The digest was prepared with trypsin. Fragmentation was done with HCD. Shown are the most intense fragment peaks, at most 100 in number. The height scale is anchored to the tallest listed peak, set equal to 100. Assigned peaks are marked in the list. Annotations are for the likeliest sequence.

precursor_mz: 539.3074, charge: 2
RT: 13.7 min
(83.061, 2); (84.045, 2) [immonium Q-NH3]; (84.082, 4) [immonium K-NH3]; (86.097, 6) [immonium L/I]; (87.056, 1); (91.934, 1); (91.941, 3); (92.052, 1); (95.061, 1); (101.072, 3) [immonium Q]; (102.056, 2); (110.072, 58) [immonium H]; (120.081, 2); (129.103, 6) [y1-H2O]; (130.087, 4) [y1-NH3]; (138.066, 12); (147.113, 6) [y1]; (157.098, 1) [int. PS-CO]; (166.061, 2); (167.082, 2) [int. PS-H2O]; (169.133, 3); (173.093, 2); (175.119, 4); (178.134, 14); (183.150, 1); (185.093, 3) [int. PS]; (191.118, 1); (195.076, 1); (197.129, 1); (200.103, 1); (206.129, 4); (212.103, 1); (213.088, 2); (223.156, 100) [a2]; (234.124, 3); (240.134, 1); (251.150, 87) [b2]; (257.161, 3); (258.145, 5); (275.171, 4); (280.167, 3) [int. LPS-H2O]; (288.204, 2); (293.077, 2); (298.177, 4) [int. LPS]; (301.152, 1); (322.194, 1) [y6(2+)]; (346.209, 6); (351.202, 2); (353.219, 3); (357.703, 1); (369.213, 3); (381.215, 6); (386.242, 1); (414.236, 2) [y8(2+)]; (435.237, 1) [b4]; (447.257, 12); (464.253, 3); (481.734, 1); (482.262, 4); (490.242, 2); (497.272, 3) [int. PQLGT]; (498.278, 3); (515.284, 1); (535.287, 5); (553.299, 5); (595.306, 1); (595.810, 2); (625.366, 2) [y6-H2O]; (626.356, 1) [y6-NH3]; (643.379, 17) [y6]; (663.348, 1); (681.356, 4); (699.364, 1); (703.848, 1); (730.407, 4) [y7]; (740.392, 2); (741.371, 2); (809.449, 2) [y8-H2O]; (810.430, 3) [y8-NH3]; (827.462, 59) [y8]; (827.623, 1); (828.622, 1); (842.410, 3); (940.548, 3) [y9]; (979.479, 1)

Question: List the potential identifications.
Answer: HLPSPQLGTK
Probability: 0.99
Alternative assignments: none in contention

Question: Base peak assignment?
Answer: m/z 223.156 = a2; the first 2 residues (HL), charge 1+, minus CO.

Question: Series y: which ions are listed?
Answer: y1, y6, y7, y8 and y9.